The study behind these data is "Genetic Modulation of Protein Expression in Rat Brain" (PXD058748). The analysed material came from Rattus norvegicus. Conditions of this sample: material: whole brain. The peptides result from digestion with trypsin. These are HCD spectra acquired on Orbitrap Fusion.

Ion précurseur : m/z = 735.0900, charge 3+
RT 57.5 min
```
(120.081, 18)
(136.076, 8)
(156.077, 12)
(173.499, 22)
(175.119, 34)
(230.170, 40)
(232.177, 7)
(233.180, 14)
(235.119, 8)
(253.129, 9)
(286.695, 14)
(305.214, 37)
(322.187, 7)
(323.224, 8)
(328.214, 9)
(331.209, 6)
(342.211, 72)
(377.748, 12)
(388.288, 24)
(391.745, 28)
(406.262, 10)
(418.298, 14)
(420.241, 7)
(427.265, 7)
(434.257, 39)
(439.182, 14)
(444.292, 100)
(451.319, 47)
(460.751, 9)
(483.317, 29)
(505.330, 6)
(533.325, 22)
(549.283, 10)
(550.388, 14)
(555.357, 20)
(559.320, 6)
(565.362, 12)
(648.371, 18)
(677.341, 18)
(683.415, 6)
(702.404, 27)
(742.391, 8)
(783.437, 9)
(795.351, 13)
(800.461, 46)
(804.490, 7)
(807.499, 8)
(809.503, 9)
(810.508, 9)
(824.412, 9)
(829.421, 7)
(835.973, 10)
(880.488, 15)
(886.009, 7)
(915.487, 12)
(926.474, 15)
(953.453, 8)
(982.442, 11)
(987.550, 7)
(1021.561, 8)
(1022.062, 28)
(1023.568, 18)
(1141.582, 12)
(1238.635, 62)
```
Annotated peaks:
* 175.119 = y1+
* 305.214 = cleaved tag
* 331.209 = y3+
* 406.262 = a1+
* 427.265 = y4-NH3+
* 434.257 = b1+
* 439.182 = internal-PPED
* 444.292 = y4+
* 483.317 = b3++
* 505.330 = a2+
* 533.325 = b2+
* 559.320 = y5+
* 702.404 = b7++
* 783.437 = y7-NH3+
* 800.461 = y7+
* 835.973 = y12++
* 880.488 = b10++
* 915.487 = y8+
* 1141.582 = y10+
* 1238.635 = y11+
Likeliest peptide: (+304.21)-EVK(+304.21)PPEDLQDLGVR (almost certain, 99%)
PTMs: a TMTpro tag on the N-terminus and a TMTpro tag on K3
Error: -1.1 ppm
Protein: ATP-binding cassette sub-family C member 8 (Abcc8, Q09429)
Protein positions: 203-216
Precursor neutral mass: 2202.248 Da